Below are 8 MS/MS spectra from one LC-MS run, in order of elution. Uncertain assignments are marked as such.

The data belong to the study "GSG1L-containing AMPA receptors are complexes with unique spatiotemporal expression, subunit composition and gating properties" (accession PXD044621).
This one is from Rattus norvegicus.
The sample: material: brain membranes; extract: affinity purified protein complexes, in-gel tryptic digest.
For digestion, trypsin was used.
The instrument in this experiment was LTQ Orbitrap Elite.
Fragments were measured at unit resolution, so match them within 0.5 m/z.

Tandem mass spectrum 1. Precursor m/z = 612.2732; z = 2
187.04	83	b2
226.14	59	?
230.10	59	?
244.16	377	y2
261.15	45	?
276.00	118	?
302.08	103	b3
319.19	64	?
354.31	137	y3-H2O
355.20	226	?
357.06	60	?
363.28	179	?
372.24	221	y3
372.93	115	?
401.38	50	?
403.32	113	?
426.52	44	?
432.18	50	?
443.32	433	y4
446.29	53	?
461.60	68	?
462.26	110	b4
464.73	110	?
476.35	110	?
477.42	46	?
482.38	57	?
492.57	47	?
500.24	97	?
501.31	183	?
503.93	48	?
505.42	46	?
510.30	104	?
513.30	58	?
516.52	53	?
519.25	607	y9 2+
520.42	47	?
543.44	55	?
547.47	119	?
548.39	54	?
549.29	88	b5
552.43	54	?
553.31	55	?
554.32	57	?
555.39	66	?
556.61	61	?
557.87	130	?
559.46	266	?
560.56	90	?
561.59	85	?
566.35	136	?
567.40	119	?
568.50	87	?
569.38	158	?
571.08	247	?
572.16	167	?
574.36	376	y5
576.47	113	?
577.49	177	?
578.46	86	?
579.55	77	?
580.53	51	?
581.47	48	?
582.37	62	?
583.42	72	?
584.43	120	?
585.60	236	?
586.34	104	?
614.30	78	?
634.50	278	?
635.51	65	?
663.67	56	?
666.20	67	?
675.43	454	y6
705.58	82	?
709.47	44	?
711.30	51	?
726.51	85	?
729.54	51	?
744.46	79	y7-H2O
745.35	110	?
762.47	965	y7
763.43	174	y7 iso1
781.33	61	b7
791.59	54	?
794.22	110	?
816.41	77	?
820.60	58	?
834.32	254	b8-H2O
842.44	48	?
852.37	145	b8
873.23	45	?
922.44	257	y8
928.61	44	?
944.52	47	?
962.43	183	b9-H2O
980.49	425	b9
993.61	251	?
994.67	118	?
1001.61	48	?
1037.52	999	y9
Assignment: SVN[Deamidated]C[Carbamidomethyl]STMAQPK
Posterior probability: 99%
Mods: deamidation on N3 and carbamidomethylation on C4; Precursor mass error: -0.3 ppm; Bond coverage: 8 of 10; Protein match: Septin-7 (Septin7, Q9WVC0); Observed mass: 1222.532 Da

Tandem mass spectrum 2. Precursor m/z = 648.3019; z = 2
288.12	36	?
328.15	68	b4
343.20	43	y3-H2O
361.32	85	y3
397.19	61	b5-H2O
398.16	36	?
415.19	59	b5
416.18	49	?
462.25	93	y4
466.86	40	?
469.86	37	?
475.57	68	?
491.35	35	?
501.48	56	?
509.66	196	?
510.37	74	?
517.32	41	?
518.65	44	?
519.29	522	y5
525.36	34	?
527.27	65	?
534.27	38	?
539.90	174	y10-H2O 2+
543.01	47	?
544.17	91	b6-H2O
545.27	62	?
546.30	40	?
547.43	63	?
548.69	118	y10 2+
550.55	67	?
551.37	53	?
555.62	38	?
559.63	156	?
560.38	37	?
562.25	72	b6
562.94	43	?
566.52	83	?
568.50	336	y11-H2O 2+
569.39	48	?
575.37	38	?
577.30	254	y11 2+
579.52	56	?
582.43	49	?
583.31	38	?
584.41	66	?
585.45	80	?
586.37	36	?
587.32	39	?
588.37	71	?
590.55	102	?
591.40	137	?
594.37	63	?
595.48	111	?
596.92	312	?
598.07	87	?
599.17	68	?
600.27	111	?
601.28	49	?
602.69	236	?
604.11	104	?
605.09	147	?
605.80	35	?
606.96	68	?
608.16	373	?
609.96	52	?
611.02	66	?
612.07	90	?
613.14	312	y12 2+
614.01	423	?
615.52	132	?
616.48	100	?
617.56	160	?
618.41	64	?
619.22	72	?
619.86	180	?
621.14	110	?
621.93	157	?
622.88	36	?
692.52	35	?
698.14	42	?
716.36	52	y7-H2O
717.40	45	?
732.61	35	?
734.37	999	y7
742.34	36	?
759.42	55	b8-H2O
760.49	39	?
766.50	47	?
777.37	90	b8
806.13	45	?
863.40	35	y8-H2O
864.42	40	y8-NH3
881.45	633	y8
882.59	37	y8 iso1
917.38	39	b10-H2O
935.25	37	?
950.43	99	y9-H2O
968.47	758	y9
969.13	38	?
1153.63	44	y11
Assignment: AAGQSFSQGTT[Formyl]GR
Posterior probability: 85%
Alternative assignments: anything else (15%)
Mods: formylation on T11; Precursor mass error: -0.7 ppm; Bond coverage: 9 of 12; Protein match: Catenin delta 2 (Ctnnd2, F1M787); Observed mass: 1294.589 Da

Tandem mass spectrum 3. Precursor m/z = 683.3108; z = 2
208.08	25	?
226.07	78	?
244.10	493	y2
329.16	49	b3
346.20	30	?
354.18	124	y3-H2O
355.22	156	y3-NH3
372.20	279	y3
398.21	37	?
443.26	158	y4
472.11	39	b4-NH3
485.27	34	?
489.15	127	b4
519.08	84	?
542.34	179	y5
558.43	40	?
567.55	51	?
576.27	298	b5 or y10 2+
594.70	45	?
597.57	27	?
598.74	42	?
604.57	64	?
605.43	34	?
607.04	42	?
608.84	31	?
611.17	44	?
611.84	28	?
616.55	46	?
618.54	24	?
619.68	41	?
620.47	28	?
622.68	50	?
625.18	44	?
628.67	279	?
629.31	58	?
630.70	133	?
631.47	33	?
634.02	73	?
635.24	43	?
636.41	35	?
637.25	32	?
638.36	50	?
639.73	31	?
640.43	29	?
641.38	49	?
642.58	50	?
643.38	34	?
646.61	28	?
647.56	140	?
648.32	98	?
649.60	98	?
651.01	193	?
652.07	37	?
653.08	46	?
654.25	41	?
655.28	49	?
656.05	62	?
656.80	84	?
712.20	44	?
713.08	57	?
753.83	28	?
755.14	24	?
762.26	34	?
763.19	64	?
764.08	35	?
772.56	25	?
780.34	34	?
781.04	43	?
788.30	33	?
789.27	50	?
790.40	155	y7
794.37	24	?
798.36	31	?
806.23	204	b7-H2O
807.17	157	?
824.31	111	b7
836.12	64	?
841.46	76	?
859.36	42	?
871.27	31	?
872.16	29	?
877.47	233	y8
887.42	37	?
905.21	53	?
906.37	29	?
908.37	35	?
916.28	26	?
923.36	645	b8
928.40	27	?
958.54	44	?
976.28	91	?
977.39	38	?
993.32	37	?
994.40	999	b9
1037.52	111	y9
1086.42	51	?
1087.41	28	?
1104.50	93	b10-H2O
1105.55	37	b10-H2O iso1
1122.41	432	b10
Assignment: [Formyl]-SVNC[Carbamidomethyl]STM[Oxidation]VAQPK
Posterior probability: 90%
Mods: formylation on the N-terminus, carbamidomethylation on C4 and oxidation on M7; Precursor mass error: +0.4 ppm; Bond coverage: 7 of 11; Protein match: Septin (Septin7, A2VCW8); Observed mass: 1364.607 Da

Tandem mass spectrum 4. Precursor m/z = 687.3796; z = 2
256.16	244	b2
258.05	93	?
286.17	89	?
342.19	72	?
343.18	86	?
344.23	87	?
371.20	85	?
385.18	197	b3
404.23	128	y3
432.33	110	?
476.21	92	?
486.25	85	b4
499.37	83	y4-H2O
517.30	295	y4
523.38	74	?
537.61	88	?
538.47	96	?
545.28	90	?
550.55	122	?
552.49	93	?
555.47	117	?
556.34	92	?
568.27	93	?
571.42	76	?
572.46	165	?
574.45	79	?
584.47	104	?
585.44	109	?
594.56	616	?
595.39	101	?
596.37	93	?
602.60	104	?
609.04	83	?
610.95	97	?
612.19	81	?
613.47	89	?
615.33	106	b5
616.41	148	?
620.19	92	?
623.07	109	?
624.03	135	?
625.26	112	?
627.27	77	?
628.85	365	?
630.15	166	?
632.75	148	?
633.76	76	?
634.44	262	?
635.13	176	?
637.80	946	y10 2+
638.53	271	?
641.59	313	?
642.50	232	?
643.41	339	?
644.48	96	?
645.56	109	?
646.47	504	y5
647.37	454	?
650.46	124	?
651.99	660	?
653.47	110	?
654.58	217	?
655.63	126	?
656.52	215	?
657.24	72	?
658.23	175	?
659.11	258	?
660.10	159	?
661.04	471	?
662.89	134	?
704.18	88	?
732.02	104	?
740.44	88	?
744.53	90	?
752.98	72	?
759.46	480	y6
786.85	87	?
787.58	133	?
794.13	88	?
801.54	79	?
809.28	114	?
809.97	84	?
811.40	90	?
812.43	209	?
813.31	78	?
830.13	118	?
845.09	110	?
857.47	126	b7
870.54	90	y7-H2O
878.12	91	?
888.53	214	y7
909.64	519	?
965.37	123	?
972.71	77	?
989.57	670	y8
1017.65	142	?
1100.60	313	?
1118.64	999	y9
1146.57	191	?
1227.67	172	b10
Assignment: VK[Formyl]ETELELKEK
Posterior probability: 65%
Alternative assignments: [Formyl]-VKETELELKEK (25%)
Positional isomers that this scan does not fully resolve.
Protein match: Septin-8 (Septin8, B0BNF1); Observed mass: 1372.745 Da

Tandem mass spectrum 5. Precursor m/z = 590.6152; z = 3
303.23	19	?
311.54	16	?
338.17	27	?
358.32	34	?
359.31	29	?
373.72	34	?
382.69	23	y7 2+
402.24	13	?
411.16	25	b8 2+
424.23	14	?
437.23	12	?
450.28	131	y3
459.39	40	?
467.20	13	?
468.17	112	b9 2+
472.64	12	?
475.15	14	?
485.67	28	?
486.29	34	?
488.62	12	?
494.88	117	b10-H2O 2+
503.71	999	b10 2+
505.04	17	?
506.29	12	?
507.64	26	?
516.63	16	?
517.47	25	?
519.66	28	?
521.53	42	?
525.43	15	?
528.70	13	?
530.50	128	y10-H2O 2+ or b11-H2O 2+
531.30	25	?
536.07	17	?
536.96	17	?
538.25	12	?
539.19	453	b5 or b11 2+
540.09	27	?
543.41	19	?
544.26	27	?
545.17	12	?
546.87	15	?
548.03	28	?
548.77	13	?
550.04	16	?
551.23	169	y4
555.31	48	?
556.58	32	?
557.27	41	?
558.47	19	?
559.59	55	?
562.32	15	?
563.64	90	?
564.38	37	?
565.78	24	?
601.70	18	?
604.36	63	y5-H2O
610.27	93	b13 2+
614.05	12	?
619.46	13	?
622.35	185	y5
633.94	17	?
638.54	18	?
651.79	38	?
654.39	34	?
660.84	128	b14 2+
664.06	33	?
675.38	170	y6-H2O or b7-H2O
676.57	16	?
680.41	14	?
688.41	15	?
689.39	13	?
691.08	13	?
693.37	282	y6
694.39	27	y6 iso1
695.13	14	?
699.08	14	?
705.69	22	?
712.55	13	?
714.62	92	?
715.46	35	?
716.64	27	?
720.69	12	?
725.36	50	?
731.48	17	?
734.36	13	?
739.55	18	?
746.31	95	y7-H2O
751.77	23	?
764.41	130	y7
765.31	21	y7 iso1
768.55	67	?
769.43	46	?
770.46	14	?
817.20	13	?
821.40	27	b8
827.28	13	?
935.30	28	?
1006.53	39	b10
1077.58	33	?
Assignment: [Formyl]-TGSQHGPQNAAAATFQR
Posterior probability: 65%
Alternative assignments: anything else (35%)
Observed mass: 1768.824 Da

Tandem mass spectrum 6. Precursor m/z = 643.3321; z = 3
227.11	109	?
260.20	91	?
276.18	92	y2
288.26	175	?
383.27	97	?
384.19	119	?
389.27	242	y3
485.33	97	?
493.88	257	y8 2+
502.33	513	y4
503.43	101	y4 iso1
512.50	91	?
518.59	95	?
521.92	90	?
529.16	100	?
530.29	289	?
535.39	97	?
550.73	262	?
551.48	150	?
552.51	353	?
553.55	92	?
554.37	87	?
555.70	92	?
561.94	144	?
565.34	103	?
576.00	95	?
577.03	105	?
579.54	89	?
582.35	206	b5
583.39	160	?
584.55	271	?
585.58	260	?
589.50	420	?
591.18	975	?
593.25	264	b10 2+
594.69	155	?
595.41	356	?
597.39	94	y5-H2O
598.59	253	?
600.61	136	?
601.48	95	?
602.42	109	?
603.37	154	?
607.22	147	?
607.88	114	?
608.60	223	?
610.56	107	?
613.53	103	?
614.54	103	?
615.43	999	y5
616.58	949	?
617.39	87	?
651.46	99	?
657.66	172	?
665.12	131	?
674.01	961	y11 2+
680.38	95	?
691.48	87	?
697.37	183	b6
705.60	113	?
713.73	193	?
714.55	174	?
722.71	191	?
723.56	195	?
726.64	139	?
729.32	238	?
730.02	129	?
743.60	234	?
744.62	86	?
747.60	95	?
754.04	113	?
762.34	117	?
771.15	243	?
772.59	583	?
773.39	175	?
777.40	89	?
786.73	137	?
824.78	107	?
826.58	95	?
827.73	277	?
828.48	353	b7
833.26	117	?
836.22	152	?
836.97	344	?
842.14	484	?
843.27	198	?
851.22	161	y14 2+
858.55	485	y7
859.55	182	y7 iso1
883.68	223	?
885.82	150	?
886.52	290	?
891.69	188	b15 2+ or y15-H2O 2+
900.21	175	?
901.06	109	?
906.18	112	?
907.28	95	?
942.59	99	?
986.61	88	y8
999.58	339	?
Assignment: KVENE[Dehydrated]DMNKDQILLEK
Posterior probability: 55%
Alternative assignments: KVENED[Dehydrated]MNKDQILLEK (30%); KVE[Dehydrated]NEDMNKDQILLEK (5%)
Positional isomers that this scan does not fully resolve.
Observed mass: 1926.974 Da

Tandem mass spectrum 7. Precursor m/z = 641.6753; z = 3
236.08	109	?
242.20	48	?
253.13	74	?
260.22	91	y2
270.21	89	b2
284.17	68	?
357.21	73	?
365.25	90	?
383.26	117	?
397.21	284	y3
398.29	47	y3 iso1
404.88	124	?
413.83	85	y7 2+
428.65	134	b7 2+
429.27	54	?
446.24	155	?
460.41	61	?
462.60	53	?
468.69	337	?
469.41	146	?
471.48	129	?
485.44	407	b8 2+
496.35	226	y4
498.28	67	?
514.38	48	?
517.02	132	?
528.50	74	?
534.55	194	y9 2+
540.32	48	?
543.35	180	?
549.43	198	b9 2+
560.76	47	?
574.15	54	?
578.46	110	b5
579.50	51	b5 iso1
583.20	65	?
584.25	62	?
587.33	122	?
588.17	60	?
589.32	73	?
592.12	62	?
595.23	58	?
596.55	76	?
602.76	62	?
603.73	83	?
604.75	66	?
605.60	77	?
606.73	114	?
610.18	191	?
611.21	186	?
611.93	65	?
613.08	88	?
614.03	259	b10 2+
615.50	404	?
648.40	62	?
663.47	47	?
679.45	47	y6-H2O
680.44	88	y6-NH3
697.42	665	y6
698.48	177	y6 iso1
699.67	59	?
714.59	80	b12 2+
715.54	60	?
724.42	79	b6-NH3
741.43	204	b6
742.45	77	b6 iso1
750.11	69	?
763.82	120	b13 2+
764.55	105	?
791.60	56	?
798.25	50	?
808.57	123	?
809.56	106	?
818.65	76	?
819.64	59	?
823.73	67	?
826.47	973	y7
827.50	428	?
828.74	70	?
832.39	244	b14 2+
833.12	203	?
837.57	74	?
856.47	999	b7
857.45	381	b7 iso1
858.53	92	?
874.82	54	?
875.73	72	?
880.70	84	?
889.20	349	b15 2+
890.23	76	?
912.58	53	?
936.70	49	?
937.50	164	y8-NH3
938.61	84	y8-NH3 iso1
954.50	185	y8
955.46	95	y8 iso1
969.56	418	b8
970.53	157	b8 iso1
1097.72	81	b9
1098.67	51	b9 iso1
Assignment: LRPQT[Dehydrated]YDLQESNVHLK
Posterior probability: 45%
Alternative assignments: LRPQTYD[Dehydrated]LQESNVHLK (40%); anything else (15%)
Positional isomers that this scan does not fully resolve.
Protein match: Septin-8 (Septin8, B0BNF1); Observed mass: 1922.004 Da

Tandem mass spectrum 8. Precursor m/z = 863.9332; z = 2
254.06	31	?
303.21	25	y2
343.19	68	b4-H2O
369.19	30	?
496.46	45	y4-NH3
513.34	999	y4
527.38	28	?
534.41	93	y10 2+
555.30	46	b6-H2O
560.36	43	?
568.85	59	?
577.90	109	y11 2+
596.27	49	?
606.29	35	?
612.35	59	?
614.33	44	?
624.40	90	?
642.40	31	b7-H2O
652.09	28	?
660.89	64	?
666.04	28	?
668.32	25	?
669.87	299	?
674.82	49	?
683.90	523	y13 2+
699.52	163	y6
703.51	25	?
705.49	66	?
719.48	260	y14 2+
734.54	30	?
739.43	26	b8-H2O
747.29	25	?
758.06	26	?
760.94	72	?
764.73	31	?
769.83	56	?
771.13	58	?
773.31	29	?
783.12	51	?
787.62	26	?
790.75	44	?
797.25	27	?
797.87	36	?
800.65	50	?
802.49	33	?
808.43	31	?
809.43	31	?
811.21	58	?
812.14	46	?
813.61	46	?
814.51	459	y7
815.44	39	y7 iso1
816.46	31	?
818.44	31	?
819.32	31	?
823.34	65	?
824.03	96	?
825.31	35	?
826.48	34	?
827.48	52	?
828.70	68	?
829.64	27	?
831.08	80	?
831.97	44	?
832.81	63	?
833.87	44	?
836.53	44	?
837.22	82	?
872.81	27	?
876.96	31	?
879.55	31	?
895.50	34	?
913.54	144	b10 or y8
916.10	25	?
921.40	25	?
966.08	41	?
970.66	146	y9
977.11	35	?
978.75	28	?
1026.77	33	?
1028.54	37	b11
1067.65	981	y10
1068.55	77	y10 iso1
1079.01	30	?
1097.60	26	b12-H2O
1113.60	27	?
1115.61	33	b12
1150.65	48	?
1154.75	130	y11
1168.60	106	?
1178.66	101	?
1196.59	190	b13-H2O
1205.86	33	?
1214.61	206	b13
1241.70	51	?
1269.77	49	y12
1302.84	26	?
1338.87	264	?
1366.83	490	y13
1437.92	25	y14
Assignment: TSTAPS[Formyl]SPGVDSVPLQR
Posterior probability: 85%
Alternative assignments: anything else (15%)
Mods: formylation on S6; Precursor mass error: -0.9 ppm; Bond coverage: 11 of 16; Protein match: Catenin delta 2 (Ctnnd2, F1M787); Observed mass: 1725.852 Da